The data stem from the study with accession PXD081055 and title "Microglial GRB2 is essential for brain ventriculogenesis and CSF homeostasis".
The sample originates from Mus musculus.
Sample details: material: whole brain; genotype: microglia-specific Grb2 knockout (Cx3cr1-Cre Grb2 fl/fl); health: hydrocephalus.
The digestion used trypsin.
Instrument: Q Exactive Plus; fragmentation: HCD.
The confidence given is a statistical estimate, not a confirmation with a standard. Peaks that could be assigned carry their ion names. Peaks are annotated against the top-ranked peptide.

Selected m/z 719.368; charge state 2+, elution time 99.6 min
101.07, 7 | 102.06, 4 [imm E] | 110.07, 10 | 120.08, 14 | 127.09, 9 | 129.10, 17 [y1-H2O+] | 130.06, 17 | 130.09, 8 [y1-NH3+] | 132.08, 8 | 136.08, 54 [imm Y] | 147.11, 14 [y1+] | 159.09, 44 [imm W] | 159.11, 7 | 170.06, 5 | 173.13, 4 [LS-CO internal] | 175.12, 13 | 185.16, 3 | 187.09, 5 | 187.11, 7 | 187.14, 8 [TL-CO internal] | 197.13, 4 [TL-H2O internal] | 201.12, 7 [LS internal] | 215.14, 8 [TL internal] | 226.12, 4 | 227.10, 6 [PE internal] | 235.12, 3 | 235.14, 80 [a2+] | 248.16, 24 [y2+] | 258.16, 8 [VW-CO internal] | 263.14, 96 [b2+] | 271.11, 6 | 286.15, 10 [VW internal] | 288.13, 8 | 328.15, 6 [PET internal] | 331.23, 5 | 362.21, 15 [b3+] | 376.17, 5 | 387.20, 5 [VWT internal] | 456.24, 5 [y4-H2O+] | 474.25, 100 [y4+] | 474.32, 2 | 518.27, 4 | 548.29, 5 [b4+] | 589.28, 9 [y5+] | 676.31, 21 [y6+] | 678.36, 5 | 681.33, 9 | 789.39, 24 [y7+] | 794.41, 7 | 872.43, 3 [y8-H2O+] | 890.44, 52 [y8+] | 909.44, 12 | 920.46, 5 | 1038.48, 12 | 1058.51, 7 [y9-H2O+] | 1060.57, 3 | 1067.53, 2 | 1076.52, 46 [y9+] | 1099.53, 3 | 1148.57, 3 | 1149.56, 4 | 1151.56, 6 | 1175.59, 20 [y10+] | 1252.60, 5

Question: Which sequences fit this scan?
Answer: VYVWTLSDPETK
How sure: almost certain

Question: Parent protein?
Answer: WD repeat-containing protein 1 (Wdr1, O88342), residues 556 to 567.

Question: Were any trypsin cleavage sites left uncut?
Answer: Missed cleavages: none.